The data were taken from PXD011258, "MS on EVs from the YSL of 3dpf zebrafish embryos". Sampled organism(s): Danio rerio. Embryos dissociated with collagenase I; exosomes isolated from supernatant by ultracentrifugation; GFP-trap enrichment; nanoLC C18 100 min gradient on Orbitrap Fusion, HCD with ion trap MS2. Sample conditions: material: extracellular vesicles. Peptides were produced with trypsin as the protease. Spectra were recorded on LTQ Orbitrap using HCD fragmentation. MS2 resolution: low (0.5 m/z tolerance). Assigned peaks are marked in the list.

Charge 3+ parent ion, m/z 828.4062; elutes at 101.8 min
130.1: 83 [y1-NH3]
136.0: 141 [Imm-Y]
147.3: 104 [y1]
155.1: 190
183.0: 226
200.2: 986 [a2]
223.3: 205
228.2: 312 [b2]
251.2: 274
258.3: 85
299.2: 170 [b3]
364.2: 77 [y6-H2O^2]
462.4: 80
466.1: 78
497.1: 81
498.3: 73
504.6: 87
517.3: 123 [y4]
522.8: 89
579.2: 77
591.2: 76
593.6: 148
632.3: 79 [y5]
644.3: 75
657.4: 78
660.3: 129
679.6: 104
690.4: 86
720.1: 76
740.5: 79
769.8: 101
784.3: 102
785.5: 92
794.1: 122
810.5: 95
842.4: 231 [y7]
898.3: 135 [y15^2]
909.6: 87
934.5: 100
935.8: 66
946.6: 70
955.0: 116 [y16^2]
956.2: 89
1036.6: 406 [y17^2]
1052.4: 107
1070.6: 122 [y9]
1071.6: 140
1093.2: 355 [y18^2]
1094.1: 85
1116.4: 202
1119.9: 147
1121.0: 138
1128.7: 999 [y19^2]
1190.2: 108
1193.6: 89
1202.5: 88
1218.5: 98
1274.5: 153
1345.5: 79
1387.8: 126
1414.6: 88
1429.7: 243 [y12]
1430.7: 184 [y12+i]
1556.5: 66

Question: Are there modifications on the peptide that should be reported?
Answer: No modifications to list.

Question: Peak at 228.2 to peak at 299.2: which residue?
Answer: Spacing 71.0 -> alanine (A), residue mass 71.0.

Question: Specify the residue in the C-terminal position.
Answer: Lysine (K)

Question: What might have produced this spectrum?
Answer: NIALYNNNHPDFPMPIDQLEK
Confidence in the match: 0.99
Not ruled out: -

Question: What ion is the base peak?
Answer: The signal at m/z 1128.7 corresponds to y19^2, namely the last 19 residues (ALYNNNHPDFPMPIDQLEK), charge 2+.

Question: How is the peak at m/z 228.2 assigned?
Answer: It is b2 at m/z 228.2: the first 2 residues (NI), charge 1+.

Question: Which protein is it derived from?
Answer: Cytoplasmic dynein 1 heavy chain 1 (dync1h1, Q2LEK1), residues 2467 to 2487.

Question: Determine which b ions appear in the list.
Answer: b2 and b3.